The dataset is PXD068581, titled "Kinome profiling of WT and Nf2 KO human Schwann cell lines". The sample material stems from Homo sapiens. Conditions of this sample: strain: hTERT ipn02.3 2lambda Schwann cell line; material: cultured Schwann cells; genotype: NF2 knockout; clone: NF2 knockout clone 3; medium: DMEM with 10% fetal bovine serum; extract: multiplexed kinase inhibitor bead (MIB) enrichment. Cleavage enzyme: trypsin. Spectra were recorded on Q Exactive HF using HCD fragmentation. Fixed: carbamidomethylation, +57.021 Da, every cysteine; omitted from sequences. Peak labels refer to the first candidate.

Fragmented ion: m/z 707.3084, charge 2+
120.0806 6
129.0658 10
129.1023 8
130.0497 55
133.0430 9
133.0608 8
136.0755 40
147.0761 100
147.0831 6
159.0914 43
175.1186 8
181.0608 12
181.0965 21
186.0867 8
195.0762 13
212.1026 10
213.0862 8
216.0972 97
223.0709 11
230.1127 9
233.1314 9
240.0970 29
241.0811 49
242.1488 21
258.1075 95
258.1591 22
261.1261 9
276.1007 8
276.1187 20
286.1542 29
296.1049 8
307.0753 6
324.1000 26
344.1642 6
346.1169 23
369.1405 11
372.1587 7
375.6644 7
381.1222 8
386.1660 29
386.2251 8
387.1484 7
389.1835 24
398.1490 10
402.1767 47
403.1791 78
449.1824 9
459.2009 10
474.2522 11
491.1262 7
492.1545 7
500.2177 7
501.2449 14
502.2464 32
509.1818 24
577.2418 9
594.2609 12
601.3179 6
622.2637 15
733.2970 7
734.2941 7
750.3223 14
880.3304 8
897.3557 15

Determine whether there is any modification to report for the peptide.
Yes, this peptide carries oxidation on M7.

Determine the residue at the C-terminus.
Glutamine, symbol Q.

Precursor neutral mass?
Computed: 1412.602 Da. Method: (m/z − 1.00728) × 2.

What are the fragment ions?
| m/z | ion |
|---|---|
| 147.08 | y1 +Q |
| 276.12 | y2 +E |
| 324.10 | b2 +YC |
| 381.12 | b3 +G |
| 509.18 | b4 +Q |
| 622.26 | b5 +L |
| 750.32 | b6 +Q |
| 897.36 | b7 +M(ox) |
| 129.07 | y1-H2O |
| 130.05 | y1-NH3 |
| 258.11 | y2-H2O |
| 386.17 | y3-H2O |
| 387.15 | y3-NH3 |
| 492.15 | b4-NH3 |
| 733.30 | b6-NH3 |
| 880.33 | b7-NH3 |
| 296.10 | a2 |
| 346.12 | internal-CGQ |
| 389.18 | internal-LQM(ox) |
| 459.20 | internal-CGQL |
| 133.04 | Imm-C(cam) |
| 136.08 | Imm-Y |

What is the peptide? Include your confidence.
YCGQLQM(ox)IQEQ
Match probability: 0.99
Competing matches: none found